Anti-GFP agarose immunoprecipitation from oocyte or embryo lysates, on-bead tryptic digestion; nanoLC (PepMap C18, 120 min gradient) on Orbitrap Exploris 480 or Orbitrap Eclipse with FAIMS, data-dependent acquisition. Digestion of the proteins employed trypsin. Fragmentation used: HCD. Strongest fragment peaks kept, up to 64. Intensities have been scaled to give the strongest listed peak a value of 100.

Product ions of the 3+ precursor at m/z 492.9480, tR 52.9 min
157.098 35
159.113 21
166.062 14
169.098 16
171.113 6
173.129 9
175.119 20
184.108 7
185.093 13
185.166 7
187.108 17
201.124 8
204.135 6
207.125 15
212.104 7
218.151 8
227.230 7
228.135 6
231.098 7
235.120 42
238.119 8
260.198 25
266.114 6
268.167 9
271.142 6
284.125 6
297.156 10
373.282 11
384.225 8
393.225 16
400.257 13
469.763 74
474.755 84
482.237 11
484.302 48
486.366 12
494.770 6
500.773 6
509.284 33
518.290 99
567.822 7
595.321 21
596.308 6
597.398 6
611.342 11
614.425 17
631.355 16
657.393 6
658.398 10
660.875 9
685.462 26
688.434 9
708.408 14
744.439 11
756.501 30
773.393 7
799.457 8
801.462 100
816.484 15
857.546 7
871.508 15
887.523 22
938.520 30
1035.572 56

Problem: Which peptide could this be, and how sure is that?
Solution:
1. GVVSVPHGIQNTLR	99%

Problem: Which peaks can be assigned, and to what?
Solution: 801.462 is y(7); 518.290 is y(9)²⁺; 469.763 is y(8)²⁺; 1035.572 is y(9); 235.120 is internal-PH; 157.098 is b(2); 509.284 is y(9)-H2O²⁺; 938.520 is y(8); 595.321 is b(12)²⁺; 159.113 is internal-VS-CO; 175.119 is y(1); 187.108 is internal-VS; 631.355 is y(5); 169.098 is internal-VS-H2O; 207.125 is internal-PH-CO; 611.342 is y(11)²⁺; 744.439 is y(6); 660.875 is y(12)²⁺; 567.822 is y(10)²⁺; 171.113 is internal-GI
Probable co-eluting peptide: QTAAQLILK (2+), giving 260.198 is y(2); 373.282 is y(3); 486.366 is y(4); 614.425 is y(5); 685.462 is y(6); 756.501 is y(7); 857.546 is y(8)